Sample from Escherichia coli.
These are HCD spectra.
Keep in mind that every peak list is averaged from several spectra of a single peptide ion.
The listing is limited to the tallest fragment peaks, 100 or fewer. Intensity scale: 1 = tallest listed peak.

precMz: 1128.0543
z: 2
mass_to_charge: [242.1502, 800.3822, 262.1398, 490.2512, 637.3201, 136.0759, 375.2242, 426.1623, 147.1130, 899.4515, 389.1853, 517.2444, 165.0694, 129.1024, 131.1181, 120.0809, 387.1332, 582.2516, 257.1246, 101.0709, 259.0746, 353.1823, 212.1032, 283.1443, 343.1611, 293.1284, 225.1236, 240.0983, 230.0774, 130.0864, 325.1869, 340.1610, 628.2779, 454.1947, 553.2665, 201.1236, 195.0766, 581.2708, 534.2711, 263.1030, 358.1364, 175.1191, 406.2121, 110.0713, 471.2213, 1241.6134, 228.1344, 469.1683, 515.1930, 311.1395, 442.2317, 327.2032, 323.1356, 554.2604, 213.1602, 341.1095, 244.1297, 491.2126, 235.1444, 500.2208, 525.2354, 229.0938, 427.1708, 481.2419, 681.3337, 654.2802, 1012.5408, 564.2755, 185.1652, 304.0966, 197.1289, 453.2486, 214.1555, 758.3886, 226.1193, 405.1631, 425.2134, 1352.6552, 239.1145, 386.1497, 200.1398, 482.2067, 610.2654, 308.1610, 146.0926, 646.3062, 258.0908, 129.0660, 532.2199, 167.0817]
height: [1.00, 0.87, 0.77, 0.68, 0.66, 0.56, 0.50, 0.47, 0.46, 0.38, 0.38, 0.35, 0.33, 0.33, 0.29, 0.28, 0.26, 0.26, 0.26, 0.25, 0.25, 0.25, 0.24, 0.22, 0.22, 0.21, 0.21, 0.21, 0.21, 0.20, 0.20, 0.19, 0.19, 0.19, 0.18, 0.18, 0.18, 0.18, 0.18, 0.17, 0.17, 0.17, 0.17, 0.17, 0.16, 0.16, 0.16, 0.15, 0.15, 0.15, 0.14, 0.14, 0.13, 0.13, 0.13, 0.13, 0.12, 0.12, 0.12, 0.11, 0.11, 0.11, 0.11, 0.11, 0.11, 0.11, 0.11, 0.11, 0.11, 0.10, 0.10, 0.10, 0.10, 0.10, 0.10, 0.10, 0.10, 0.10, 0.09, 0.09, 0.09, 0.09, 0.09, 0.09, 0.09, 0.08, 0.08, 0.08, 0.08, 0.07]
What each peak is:
mz,ion
101.0709,immonium Q
120.0809,immonium F
129.1024,y_1-18
130.0864,y_1-17
136.0759,immonium Y
147.1130,y_1
185.1652,internal-IV-28
213.1602,internal-IV
214.1555,a_2
225.1236,b_2-17
230.0774,internal-NN[Deamidated]
242.1502,b_2
244.1297,y_2-18
257.1246,internal-QQ
262.1398,y_2
263.1030,internal-FD
283.1443,internal-YF-28
311.1395,internal-YF
325.1869,b_3-64
343.1611,internal-NN[Deamidated]I
358.1364,internal-QNN[Deamidated]
375.2242,y_3
389.1853,b_3
426.1623,internal-YFD
427.1708,internal-YFD isotope
442.2317,internal-NN[Deamidated]IV
453.2486,b_4-64
471.2213,internal-QNN[Deamidated]I
490.2512,y_4
491.2126,internal-FDLD
500.2208,b_4-17
517.2444,b_4
525.2354,internal-VYFD
532.2199,internal-QM[Oxidation]QQ
628.2779,b_5-17
637.3201,y_5
758.3886,b_6
800.3822,y_6
899.4515,y_7
1012.5408,y_8
1241.6134,y_10
Match: LQM[Oxidation]QQLQQNN[Deamidated]IVYFDLDK 50%; or LQM[Oxidation]QQLQQN[Deamidated]NIVYFDLDK 45%
The site of the modification is ambiguous.
Protein match: Peptidoglycan-associated lipoprotein (pal, P0A912)
Location: 60-77